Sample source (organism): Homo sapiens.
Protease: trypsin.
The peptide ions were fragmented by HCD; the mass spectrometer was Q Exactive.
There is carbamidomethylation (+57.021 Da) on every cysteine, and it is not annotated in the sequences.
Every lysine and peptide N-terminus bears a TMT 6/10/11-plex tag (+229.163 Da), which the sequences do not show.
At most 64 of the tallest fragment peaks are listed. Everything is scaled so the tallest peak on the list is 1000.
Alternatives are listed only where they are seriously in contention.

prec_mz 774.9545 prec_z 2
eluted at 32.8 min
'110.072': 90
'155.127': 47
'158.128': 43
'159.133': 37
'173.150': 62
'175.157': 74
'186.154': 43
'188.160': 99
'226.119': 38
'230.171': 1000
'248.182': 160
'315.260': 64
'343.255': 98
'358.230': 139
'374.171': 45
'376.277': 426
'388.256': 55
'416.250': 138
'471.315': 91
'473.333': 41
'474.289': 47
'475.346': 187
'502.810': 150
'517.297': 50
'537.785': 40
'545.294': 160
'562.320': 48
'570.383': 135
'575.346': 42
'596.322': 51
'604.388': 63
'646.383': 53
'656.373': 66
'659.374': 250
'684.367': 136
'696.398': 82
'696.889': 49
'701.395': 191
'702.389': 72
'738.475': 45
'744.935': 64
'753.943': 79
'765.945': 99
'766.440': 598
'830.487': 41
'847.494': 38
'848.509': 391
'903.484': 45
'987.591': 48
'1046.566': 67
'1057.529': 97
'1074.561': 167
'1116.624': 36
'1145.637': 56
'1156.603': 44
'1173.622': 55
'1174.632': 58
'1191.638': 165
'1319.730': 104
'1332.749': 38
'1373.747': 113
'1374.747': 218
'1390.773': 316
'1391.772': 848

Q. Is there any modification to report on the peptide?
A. Negative.

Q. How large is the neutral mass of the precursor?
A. 1547.894 Da, i.e. (m/z − 1.00728) × 2.

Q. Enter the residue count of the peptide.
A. Its length is 8 residues.

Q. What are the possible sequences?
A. WERPFEVK
Reliability: 0.99

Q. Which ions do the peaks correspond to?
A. 230.17 = cleaved tag | 766.44 = precursor-NH3++ | 376.28 = y(1) | 848.51 = y(5) | 701.40 = b(3) | 475.35 = y(2) | 1074.56 = b(6) | 545.29 = b(2) | 502.81 = y(6)++ | 416.25 = b(1) | 684.37 = b(3)-NH3 | 765.95 = precursor-H2O++ | 1057.53 = b(6)-NH3 | 1046.57 = a(6) | 604.39 = y(3) | 1174.63 = b(7) 13C | 1145.64 = a(7) | 388.26 = a(1) | 1173.62 = b(7) | 517.30 = a(2) | 987.59 = y(6)-NH3 | 374.17 = internal-PFE | 1156.60 = b(7)-NH3 | 537.79 = b(6)++ | 1116.62 = y(7)-NH3

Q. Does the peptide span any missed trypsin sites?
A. None present.